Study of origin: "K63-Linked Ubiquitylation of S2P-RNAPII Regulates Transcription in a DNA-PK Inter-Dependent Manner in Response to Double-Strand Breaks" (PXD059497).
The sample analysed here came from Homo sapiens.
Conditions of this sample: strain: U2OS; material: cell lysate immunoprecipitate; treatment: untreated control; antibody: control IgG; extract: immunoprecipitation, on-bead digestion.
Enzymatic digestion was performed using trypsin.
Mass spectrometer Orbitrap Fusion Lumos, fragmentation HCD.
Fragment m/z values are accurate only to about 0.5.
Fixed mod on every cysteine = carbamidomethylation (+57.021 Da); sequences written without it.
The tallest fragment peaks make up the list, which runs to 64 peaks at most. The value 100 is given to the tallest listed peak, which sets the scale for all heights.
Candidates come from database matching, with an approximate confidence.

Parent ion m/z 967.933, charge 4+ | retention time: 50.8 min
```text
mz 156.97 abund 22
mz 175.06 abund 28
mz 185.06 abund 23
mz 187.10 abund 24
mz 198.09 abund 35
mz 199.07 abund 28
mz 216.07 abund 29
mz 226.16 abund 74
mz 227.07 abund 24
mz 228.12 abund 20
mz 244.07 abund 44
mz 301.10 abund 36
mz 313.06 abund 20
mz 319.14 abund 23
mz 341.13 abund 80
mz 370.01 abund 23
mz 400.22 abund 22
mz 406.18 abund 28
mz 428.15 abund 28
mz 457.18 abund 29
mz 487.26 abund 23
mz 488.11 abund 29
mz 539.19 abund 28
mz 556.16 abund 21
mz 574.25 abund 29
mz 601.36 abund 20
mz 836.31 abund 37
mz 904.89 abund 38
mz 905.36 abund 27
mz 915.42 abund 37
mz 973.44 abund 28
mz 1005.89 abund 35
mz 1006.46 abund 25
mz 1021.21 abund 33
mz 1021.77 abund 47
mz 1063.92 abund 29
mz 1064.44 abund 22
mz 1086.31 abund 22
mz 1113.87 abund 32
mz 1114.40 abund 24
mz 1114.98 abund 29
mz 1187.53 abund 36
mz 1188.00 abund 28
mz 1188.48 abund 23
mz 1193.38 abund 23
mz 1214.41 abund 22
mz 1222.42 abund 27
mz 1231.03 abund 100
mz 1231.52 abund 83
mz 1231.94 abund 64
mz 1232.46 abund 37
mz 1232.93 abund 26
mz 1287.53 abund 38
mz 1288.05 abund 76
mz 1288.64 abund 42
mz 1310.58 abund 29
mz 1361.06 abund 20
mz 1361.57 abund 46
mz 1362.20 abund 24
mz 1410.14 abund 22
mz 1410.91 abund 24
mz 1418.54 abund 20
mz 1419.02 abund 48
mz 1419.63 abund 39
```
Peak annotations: y(8) = 836.31; y(9) = 973.44; y(9)++ = 487.26; y(12) = 1310.58; y(16)++ = 905.36; y(18)++ = 1006.46; y(19)++ = 1063.92; y(20)++ = 1114.40; y(21)++ = 1188.00; y(22)++ = 1231.52; y(23)++ = 1288.05; y(24)++ = 1361.57; y(25)++ = 1419.02; b(2) = 175.06; y(25)-H2O++ = 1410.14; b(2)-H2O = 156.97; b(3)-H2O = 244.07; b(4)-H2O or y(3)-H2O = 301.10; y(3) or b(4) = 319.14; y(4) or b(5) = 406.18; b(7)-H2O or b(12)++ = 574.25; y(27)+++ or b(20)-H2O++ = 1021.77; b(23)++ or y(22)-H2O++ = 1222.42
Best candidate: SSSGSSVQSPQDFLSFTDSDLRN(deam)DSYSHSQQSSATK (favoured); alternatively SSSGSSVQSPQDFLSFTDSDLRNDSYSHSQQSSATK picked at isotope +1 (outside chance); alternatively SSSGSSVQ(deam)SPQDFLSFTDSDLRNDSYSHSQQSSATK (outside chance)
Protein's organism: Homo sapiens